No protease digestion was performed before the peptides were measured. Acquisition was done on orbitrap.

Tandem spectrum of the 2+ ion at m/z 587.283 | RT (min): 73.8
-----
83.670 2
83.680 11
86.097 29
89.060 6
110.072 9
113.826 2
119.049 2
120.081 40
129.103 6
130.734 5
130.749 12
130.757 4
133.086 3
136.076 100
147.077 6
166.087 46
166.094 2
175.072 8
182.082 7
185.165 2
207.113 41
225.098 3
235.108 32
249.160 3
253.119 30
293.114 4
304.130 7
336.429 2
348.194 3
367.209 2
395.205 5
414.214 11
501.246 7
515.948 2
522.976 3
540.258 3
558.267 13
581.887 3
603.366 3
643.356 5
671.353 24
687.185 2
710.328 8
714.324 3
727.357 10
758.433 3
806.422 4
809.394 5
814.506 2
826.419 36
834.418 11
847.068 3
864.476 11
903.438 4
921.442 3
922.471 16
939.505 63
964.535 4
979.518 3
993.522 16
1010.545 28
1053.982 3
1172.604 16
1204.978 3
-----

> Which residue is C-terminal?
That is phenylalanine (F).

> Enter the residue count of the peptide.
10 residues long.

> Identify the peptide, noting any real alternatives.
YIHSGLYSSF
Match probability: 0.99
Next best: none

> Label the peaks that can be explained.
136.076  imm(Y)
166.087  y1
120.081  imm(F)
235.108  y2-H2O
253.119  y2
86.097  imm(L/I)
671.353  b6
558.267  b5
414.214  b3
834.418  b7
110.072  imm(H)
175.072  internal SS
501.246  b4
147.077  internal SS-CO
643.356  a6
395.205  internal IHSG
806.422  a7
903.438  b8-H2O
249.160  a2
540.258  b5-H2O
225.098  internal HS
921.442  b8

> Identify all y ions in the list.
y1 and y2.

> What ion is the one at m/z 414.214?
m/z 414.214: b3, the first 3 residues (YIH), charge 1+.

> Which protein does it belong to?
ETS domain-containing protein Elk-3 (ELK3, P41970), residues 137 to 146 (shared; other genes: 1).